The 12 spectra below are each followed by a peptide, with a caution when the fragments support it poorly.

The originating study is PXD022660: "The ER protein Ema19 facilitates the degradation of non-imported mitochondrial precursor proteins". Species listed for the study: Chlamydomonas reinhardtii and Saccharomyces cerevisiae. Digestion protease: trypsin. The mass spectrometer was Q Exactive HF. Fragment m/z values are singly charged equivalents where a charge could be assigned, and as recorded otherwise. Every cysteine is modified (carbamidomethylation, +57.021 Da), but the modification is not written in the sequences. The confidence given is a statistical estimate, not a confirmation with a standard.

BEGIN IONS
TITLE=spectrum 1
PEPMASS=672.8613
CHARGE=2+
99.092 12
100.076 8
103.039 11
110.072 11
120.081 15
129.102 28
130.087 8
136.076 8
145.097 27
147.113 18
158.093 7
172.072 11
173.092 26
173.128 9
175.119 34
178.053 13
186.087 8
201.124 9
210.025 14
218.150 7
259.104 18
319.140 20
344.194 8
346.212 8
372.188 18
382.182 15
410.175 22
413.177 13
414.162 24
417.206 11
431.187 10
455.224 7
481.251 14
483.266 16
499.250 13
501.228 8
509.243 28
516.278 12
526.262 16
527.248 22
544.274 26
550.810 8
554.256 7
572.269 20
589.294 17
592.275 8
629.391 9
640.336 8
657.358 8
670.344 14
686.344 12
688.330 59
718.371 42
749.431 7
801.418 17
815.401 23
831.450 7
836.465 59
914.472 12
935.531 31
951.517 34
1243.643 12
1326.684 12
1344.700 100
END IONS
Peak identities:
ion	m/z
y1	175.119
y6	749.431
y7	836.465
y8	935.531
y12	1243.643
b5	410.175
b6	509.243
y1-NH3	158.093
a5	382.182
a6	481.251
p	1344.700
imm(H)	110.072
imm(Y)	136.076
Suggested sequence: TGGGHVSQVYAIR
Conf.: 60%
Competing matches: something unlisted, probability 40%
Observed mass: 1343.708 Da

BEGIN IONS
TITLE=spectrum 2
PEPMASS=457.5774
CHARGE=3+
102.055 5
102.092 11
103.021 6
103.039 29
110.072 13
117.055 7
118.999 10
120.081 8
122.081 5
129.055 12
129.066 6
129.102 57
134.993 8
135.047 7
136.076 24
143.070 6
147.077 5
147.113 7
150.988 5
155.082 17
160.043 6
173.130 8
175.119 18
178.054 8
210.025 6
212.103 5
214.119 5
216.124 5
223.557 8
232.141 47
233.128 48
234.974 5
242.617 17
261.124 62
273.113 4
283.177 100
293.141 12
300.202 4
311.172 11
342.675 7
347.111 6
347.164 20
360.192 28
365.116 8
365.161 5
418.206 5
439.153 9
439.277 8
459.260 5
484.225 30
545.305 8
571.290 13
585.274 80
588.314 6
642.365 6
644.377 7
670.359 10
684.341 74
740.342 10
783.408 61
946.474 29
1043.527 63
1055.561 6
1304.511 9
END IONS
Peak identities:
ion	m/z
y1	175.119
y2	232.141
y3	347.164
y4	484.225
y4²⁺	242.617
y5	585.274
y5²⁺	293.141
y6	684.341
y6²⁺	342.675
y7	783.408
y8	946.474
y9	1043.527
b5	588.314
b2-NH3	212.103
b3-NH3	311.172
b5-NH3	571.290
b6-NH3	670.359
a3	300.202
int(PY-CO)	233.128
int(PY)	261.124
int(VPY)	360.192
int(VPYV)	459.260
imm(H)	110.072
imm(Y)	136.076
Suggested sequence: (+43.01)-KGVPYVVTHDGR
Conf.: 85%
Competing matches: something unlisted, probability 15%
Theoretical neutral mass: 1369.7102 Da
Mass error: +0.1 ppm
Protein match: Small ribosomal subunit protein eS4B (RPS4B, P0CX36)
Observed mass: 1369.710 Da

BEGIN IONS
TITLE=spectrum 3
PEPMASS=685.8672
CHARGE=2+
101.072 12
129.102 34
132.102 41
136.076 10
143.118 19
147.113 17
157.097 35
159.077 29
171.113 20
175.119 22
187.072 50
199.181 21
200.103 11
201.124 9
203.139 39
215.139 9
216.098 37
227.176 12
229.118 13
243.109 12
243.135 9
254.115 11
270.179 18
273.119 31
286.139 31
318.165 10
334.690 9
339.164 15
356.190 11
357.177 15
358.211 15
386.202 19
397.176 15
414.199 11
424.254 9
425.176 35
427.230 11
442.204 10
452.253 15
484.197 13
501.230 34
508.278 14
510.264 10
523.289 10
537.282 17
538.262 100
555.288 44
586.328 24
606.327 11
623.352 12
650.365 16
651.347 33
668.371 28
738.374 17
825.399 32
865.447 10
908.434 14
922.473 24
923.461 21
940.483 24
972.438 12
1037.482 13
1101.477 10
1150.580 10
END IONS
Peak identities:
ion	m/z
y1	132.102
y2	203.139
y3	318.165
b2	200.103
b5	442.204
b6	555.288
b7	668.371
b10	940.483
b3-NH3	254.115
b5-NH3	425.176
b6-H2O	537.282
b6-NH3	538.262
b7-H2O	650.365
b7-NH3	651.347
b8-NH3	738.374
b9-H2O	865.447
b10-H2O	922.473
b10-NH3	923.461
b12-H2O	1150.580
a1	101.072
int(AGN)	243.109
int(SQG)	273.119
int(GID)	286.139
int(AGNL)	356.190
int(GIDA)	357.177
int(ISQG)	386.202
int(QGID)	414.199
Suggested sequence: QAAGNLISQGIDAL
Conf.: 99%
Theoretical neutral mass: 1369.7201 Da
Mass error: -0.2 ppm
Protein match: ATP-dependent 6-phosphofructokinase subunit alpha (PFK1, P16861)
Observed mass: 1369.720 Da

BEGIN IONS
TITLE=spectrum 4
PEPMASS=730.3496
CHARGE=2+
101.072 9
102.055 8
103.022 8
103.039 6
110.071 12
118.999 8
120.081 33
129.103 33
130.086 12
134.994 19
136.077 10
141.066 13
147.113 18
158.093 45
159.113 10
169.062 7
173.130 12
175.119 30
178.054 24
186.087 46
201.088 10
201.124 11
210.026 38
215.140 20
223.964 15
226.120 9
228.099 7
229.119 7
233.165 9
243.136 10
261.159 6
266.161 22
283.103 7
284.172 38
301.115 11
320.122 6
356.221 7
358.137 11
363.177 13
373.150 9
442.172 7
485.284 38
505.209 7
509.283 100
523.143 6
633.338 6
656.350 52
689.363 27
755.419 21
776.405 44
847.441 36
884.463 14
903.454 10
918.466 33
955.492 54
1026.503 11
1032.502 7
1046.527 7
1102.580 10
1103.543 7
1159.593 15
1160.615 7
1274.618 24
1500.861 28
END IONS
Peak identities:
ion	m/z
y1	147.113
y2	284.172
y4	509.283
y5	656.350
y6	755.419
y7	884.463
y8	955.492
y9	1102.580
y10	1159.593
y11	1274.618
b2	186.087
b3	301.115
b4	358.137
b5	505.209
y1-H2O	129.103
y1-NH3	130.086
y2-H2O	266.161
b2-NH3	169.062
b3-H2O	283.103
a2	158.093
int(AE)	201.088
int(EV-CO)	201.124
int(PQ)	226.120
int(EV)	229.119
int(DGF)	320.122
int(PQH)	363.177
imm(Q)	101.072
imm(E)	102.055
imm(H)	110.071
imm(F)	120.081
Suggested sequence: NADGFAEVFPQHK
Conf.: 99%
Theoretical neutral mass: 1458.6892 Da
Mass error: -3.1 ppm
Observed mass: 1458.685 Da

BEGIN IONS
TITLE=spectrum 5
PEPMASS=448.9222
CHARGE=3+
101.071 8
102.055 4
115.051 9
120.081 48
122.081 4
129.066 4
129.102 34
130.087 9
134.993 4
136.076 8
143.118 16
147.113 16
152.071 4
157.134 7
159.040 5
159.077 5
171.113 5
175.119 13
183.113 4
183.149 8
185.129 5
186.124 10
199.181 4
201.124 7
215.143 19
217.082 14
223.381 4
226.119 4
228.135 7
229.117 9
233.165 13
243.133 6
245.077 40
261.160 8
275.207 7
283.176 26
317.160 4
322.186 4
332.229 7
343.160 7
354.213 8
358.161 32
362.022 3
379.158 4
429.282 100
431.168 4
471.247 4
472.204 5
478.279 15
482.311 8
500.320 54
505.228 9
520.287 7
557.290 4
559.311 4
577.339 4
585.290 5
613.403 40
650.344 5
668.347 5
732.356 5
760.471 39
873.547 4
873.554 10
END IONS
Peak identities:
ion	m/z
y1	147.113
y2	275.207
y3	332.229
y4	429.282
y4²⁺	215.143
y5	500.320
y6	613.403
y7	760.471
y8	873.554
y10²⁺	559.311
b2	115.051
b3	228.135
b4	343.160
b5	472.204
b6	585.290
b7	732.356
y1-H2O	129.102
y1-NH3	130.087
a6	557.290
int(GL-CO)	143.118
int(IA-CO)	157.134
int(GL)	171.113
int(IA)	185.129
int(GK)	186.124
int(LD-CO)	201.124
int(DE-CO)	217.082
int(APG)	226.119
int(LD)	229.117
int(LF-CO)	233.165
int(EL)	243.133
int(DE)	245.077
int(LF)	261.160
int(PGK)	283.176
int(APGK)	354.213
int(LDE)	358.161
int(LDEL)	471.247
int(DELF)	505.228
imm(E)	102.055
imm(F)	120.081
Suggested sequence: GGLDELFIAPGKK
Conf.: 99%
Theoretical neutral mass: 1343.7449 Da
Mass error: -0.1 ppm
Protein match: rRNA 2'-O-methyltransferase fibrillarin (NOP1, P15646)
Observed mass: 1343.745 Da

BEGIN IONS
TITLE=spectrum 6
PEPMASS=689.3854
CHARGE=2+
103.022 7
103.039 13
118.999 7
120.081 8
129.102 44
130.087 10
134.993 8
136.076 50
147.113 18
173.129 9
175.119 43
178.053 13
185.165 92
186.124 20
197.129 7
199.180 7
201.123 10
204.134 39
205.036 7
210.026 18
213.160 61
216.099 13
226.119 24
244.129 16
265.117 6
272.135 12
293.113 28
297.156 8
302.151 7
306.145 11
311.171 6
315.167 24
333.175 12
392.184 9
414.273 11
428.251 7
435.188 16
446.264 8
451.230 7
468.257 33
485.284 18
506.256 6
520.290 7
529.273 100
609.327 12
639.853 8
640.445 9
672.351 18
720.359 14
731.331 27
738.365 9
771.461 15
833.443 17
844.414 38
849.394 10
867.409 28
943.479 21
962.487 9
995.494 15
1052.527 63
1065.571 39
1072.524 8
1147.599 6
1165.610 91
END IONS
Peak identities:
ion	m/z
y1	147.113
y2	204.134
y3	333.175
y4	446.264
y5	609.327
y6	738.365
y7	867.409
y8	995.494
y9	1052.527
y10	1165.610
y11²⁺	639.853
b2	213.160
y1-H2O	129.102
y1-NH3	130.087
y2-H2O	186.124
y3-H2O	315.167
y4-H2O	428.251
y6-H2O	720.359
y7-H2O	849.394
y10-H2O	1147.599
a2	185.165
int(EY-CO)	265.117
int(EY)	293.113
imm(Y)	136.076
Suggested sequence: VILGKEEYLEGK
Conf.: 99%
Theoretical neutral mass: 1376.7551 Da
Mass error: +0.8 ppm
Protein match: Histidine--tRNA ligase, mitochondrial (HTS1, P07263)
Observed mass: 1376.756 Da

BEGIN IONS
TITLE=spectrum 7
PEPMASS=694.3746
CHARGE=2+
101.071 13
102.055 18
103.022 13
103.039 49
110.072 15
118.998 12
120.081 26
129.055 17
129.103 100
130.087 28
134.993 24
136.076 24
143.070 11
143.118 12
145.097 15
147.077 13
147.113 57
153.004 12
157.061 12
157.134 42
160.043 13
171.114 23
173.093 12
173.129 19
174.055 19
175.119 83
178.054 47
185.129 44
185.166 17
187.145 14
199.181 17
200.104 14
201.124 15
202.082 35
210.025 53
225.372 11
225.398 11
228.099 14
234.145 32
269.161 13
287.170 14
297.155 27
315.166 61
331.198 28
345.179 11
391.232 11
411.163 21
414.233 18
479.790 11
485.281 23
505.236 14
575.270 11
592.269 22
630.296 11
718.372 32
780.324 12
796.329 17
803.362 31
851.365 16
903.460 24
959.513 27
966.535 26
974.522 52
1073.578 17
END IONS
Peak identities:
ion	m/z
y1	147.113
y2	234.145
y3	331.198
y5	575.270
y9	974.522
y10	1073.578
b2	202.082
b3	315.166
b4	414.233
b5	485.281
y1-H2O	129.103
y1-NH3	130.087
b3-H2O	297.155
a3	287.170
imm(E)	102.055
Suggested sequence: (+43.01)-GTIVATKVDEPSK
Conf.: 90%
Theoretical neutral mass: 1386.7355 Da
Mass error: -0.6 ppm
Protein match: Mannose-1-phosphate guanyltransferase (PSA1, P41940)
Observed mass: 1386.735 Da

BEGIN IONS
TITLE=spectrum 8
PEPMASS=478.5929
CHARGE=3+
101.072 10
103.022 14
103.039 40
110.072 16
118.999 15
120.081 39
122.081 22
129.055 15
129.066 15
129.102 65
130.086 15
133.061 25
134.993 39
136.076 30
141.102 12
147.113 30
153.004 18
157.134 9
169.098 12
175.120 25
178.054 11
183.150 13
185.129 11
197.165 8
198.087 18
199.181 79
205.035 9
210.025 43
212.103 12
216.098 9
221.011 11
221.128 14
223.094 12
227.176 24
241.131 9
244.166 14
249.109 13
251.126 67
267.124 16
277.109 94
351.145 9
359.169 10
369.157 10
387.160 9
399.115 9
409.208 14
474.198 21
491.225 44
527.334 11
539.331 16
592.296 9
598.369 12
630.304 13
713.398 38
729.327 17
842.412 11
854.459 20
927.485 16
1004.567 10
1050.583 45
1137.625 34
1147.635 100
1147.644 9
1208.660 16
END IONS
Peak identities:
ion	m/z
y1	147.113
y7	854.459
y9	1050.583
y10	1147.635
b2	129.066
b3	216.098
y1-H2O	129.102
y1-NH3	130.086
b3-H2O	198.087
a2	101.072
int(PPVD)	409.208
imm(Y)	136.076
Suggested sequence: AGSAPPVDYTSLKK
Conf.: 85%
Competing matches: something unlisted, probability 15%
Theoretical neutral mass: 1432.7562 Da
Mass error: +0.5 ppm
Protein match: Aromatic amino acid aminotransferase 2 (ARO9, P38840)
Observed mass: 1432.757 Da

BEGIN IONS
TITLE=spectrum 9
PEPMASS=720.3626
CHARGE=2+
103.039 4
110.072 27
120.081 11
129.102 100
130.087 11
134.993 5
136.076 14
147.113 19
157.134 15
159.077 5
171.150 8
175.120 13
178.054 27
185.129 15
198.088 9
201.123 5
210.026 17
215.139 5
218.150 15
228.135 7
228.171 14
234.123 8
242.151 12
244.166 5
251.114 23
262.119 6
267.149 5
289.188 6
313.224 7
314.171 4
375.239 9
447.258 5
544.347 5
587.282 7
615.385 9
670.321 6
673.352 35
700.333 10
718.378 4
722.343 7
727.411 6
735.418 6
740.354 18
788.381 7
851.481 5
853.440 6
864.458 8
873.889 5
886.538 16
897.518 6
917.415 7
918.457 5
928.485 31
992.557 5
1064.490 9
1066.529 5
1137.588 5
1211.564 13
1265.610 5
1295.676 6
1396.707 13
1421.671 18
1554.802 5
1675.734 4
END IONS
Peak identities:
ion	m/z
y1	147.113
y2	218.150
y3	289.188
y5	447.258
y7	673.352
y8	788.381
y9	917.415
y10	1064.490
y11	1211.564
b2	228.171
b3	375.239
y1-H2O	129.102
y1-NH3	130.087
y2-NH3	201.123
imm(F)	120.081
Suggested sequence: VKFFEDPESAAAK isolated at M+1
Conf.: 99%
Theoretical neutral mass: 1437.7140 Da
Protein match: Protein KRI1 (KRI1, P42846)
Observed mass: 1438.711 Da (M+1 peak)

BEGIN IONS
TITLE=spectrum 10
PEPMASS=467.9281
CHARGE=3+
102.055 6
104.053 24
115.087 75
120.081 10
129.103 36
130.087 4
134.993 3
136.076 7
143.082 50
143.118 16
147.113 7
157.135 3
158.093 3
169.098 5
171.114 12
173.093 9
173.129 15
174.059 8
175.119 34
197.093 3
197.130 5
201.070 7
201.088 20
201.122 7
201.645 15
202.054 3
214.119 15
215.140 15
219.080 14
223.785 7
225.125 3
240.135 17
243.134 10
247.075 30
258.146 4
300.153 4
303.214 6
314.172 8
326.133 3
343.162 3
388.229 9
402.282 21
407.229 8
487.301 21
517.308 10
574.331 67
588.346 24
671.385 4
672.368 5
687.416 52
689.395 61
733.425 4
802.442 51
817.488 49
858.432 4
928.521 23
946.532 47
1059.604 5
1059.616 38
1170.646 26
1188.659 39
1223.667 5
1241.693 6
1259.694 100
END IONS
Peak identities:
ion	m/z
y1	175.119
y2	303.214
y3	402.282
y3²⁺	201.645
y4	517.308
y5	588.346
y6	689.395
y7	817.488
y8	946.532
y9	1059.616
y10	1188.659
y11	1259.694
b1	143.082
b2	214.119
b3	343.162
y1-NH3	158.093
y6-H2O	671.385
y6-NH3	672.368
y8-H2O	928.521
y10-H2O	1170.646
y11-H2O	1241.693
a1	115.087
int(TA)	173.093
int(AE)	201.088
int(EI-CO)	215.140
int(EI-H2O)	225.125
int(EK-H2O)	240.135
int(EI)	243.134
int(EK)	258.146
int(AEI)	314.172
imm(E)	102.055
Suggested sequence: (+43.01)-VAEIEKTADVKR
Conf.: 85%
Competing matches: something unlisted, probability 15%
Theoretical neutral mass: 1400.7623 Da
Mass error: +0.1 ppm
Protein match: Large ribosomal subunit protein eL20A (RPL20A, P0CX23)
Observed mass: 1400.762 Da

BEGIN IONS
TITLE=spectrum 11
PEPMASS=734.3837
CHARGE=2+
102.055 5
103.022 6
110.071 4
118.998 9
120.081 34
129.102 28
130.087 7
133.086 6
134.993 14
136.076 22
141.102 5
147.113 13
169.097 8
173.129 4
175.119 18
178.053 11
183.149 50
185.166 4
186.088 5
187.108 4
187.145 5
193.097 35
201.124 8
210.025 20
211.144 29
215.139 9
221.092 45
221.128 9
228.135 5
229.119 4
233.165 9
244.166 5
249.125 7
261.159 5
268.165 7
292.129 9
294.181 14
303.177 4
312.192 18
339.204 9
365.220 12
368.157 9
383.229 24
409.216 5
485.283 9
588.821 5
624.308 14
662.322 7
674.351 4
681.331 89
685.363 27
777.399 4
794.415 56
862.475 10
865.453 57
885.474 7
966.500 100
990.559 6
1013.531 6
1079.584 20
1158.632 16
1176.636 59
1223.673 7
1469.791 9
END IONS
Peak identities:
ion	m/z
y1	175.119
y3	409.216
y5	624.308
y6	681.331
y7	794.415
y8	865.453
y9	966.500
y10	1079.584
y11	1176.636
y11²⁺	588.821
b2	221.092
b3	292.129
b7	674.351
y11-H2O	1158.632
a2	193.097
int(AP-CO)	141.102
int(AP)	169.097
int(PL-CO)	183.149
int(LT-CO)	187.145
int(PL)	211.144
int(LT)	215.139
int(PLT-H2O)	294.181
int(PLT)	312.192
int(APLT)	383.229
imm(F)	120.081
imm(Y)	136.076
Suggested sequence: GYAPLTAIGSQSFR
Conf.: 99%
Theoretical neutral mass: 1466.7518 Da
Mass error: +0.7 ppm
Protein match: Tubulin beta chain (TUB2, P02557)
Observed mass: 1466.753 Da

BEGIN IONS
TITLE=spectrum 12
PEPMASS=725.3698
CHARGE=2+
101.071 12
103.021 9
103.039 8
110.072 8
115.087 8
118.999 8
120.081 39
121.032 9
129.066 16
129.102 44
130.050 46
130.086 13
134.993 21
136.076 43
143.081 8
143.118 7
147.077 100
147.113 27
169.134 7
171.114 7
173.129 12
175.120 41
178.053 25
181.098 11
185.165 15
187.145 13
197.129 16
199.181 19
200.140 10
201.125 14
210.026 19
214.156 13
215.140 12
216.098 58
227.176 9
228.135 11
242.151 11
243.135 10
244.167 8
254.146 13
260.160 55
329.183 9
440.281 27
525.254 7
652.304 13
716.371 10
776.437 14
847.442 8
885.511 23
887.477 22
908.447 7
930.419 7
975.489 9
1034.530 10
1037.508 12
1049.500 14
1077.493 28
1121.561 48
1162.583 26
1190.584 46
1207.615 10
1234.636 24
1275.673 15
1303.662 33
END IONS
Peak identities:
ion	m/z
y1	147.077
y2	260.160
y8	1034.530
y9	1121.561
y10	1234.636
b2	216.098
b3	329.183
b8	930.419
b9	1077.493
b10	1190.584
b11	1303.662
y1-H2O	129.066
y1-NH3	130.050
y2-H2O	242.151
y2-NH3	243.135
a9	1049.500
a10	1162.583
a11	1275.673
p-H2O²⁺	716.371
int(LS-CO)	173.129
int(LL-CO)	199.181
int(NL-CO)	200.140
int(LS)	201.125
int(LL)	227.176
int(NL)	228.135
imm(Q)	101.071
imm(F)	120.081
Suggested sequence: TNLSNDREFLLQ
Conf.: 99%
Theoretical neutral mass: 1448.7260 Da
Mass error: -0.6 ppm
Protein match: T-complex protein 1 subunit zeta (CCT6, P39079)
Observed mass: 1448.725 Da